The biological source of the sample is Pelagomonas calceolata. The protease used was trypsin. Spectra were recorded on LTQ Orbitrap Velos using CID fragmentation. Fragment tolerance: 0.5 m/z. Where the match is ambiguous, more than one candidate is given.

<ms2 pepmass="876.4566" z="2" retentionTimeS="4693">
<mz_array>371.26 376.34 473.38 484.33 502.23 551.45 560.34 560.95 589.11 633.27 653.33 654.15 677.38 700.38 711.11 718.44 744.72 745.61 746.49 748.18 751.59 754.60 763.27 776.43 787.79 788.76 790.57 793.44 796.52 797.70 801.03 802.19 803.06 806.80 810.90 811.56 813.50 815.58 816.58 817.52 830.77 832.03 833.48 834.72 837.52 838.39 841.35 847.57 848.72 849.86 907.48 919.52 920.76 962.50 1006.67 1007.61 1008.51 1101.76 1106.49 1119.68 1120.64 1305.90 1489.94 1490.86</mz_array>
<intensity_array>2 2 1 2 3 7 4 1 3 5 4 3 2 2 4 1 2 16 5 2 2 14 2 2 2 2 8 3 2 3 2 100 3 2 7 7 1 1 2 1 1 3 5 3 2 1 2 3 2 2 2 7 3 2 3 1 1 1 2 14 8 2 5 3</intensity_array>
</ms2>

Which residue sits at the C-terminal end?
Leucine or isoleucine, symbol L/I.

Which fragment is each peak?
y6 633.27; y8 +SI 833.48; b5 790.57; b6 +E 919.52; b7 +S 1006.67; b8 +I 1119.68; b12(2+) 754.60; b7 iso1 1007.61; b8 iso1 1120.64

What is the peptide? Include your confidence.
[TMT6plex]-WGGFIESIGEDSIL
Conf.: 99%

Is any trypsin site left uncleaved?
No site was missed.